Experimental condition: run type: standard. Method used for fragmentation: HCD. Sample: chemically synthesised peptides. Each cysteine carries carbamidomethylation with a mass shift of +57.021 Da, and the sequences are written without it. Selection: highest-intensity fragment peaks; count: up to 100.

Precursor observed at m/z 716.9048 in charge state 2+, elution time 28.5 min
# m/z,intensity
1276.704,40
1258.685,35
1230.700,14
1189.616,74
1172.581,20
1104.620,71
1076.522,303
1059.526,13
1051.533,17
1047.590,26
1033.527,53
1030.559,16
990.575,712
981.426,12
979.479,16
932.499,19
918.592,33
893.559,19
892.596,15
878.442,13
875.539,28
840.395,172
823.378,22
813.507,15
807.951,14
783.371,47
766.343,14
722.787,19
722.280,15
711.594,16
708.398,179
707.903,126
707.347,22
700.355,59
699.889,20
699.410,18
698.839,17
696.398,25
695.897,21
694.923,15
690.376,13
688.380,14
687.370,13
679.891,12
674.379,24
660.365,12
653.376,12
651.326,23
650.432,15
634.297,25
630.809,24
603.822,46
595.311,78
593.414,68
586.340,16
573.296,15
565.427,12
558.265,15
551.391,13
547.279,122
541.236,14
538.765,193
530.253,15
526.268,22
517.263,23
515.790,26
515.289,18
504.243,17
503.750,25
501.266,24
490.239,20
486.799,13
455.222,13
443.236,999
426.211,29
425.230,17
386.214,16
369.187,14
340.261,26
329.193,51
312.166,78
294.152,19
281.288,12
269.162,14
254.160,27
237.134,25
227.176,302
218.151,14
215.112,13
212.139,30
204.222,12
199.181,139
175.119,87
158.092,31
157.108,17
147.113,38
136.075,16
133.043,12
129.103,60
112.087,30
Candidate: LLLPRGPQDGGPGR
Match probability: 99%
Formula: C62H105N21O18; Monoisotopic mass: 1431.7946 Da; Matched intensity: 79%; Cleavages seen: 10 of 13; Order not fixed by the main ion series: P4-R5, P7-Q8, P12-G13
Assigned peaks: 443.236 = y5, 990.575 = b9, 1076.522 = y11-NH3, 227.176 = b2, 538.765 = y11-NH3++, 708.398 = prec-NH3++, 840.395 = y9, 199.181 = a2, 707.903 = prec-H2O++, 547.279 = y11++, 175.119 = y1, 595.311 = y12-NH3++, 312.166 = y3-NH3, 1189.616 = y12-NH3, 1104.620 = b11, 593.414 = b5, 329.193 = y3, 783.371 = y8, 603.822 = y12++, 1258.685 = b13, 158.092 = y1-NH3, 112.087 = R-NH3 immonium, 426.211 = y5-NH3, 875.539 = b8, 254.160 = internal PR, 1047.590 = b10, 340.261 = b3, 515.790 = b10-NH3++, 823.378 = y9-NH3, 490.239 = y10-NH3++, 515.289 = b10-H2O++, 157.108 = y1-H2O, 1030.559 = b10-NH3, 979.479 = y10-NH3, 386.214 = y4, 650.432 = b6, 558.265 = y6, 541.236 = y6-NH3, 766.343 = y8-NH3, 1230.700 = a13, 369.187 = y4-NH3, 215.112 = y2-NH3, 660.365 = y13++